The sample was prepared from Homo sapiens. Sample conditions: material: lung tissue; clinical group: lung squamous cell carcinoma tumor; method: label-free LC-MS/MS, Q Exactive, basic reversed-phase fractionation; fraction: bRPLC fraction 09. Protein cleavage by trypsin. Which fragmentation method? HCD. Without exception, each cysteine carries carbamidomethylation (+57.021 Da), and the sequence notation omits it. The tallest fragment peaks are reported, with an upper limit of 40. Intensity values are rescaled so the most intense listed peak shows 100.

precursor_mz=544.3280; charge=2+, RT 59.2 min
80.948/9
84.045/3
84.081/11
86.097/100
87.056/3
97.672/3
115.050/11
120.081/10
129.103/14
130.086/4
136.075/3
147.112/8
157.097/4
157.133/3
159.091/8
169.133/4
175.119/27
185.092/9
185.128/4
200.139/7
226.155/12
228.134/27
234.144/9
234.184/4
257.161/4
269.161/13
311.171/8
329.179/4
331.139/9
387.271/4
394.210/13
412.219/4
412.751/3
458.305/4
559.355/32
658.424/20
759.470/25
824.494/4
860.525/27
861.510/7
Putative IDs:
1) [Carbamyl]-ALTTVTALVR	99%
Mods: carbamylation on the N-terminus; Elemental formula: C47H86N14O15; Monoisotopic mass: 1086.6397 Da; Share of listed intensity explained: 65%; Taxon: Homo sapiens; Neutral mass: 1086.641 Da
Peak identities: immonium L/I = 86.10, y5 = 559.36, b2 = 228.13, y1 = 175.12, y8 = 860.53, y7 = 759.47, y6 = 658.42, b1 = 115.05, b3-H2O = 311.17, a2 = 200.14, y3 = 387.27, int AL = 185.13, b4-H2O = 412.22, y4 = 458.31, y2-NH3 = 257.16, b3 = 329.18, int AL-CO = 157.13, a1 = 87.06